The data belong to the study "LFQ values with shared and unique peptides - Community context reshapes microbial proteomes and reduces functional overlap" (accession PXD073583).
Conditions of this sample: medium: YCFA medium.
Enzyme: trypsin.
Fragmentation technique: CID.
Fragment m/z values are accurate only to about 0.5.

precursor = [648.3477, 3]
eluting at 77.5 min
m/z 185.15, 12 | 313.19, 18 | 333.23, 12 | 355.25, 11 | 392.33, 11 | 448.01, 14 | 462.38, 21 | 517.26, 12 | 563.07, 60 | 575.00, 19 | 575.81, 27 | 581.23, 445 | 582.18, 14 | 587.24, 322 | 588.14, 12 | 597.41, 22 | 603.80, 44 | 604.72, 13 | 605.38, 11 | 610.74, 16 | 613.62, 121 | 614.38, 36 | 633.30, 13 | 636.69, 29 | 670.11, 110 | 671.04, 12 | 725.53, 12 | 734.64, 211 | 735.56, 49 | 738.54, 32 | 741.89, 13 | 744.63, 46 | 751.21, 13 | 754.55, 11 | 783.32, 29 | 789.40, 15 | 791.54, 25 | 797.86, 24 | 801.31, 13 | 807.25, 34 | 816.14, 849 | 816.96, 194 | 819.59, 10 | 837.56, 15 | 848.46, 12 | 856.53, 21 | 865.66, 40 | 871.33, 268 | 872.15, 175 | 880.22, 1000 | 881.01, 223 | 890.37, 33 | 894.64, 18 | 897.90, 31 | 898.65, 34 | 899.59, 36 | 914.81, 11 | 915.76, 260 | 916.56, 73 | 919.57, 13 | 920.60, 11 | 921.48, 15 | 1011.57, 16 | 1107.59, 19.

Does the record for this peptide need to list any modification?
Nope.

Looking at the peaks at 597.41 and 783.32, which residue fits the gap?
Peak-to-peak difference 185.91; matches tryptophan (W), residue mass 186.08.

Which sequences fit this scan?
LAQYELTLLDWIEAHK (good, 95%); else LAQYEITLLDWIEAHK (speculative, 5%)
These differ only by I and L, which have the same mass.

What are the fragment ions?
563.07 -> y9²⁺; 581.23 -> b10²⁺; 587.24 -> y14³⁺ or b5-H2O; 597.41 -> y5; 613.62 -> y10²⁺; 670.11 -> y11²⁺; 734.64 -> y12²⁺; 783.32 -> y6; 816.14 -> y13²⁺; 871.33 -> y14-H2O²⁺ or y14-NH3²⁺; 880.22 -> y14²⁺; 915.76 -> y15²⁺

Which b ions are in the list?
b10.

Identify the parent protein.
L-fucose isomerase (SAMN02745229_03250, A0A1M6BYV3, Butyrivibrio fibrisolvens), residues 242 to 257 (not unique: other genes encoding it, 1).

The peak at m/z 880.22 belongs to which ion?
The signal at m/z 880.22 corresponds to y14²⁺, namely the last 14 residues (QYELTLLDWIEAHK), charge 2+.

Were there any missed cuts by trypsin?
Zero.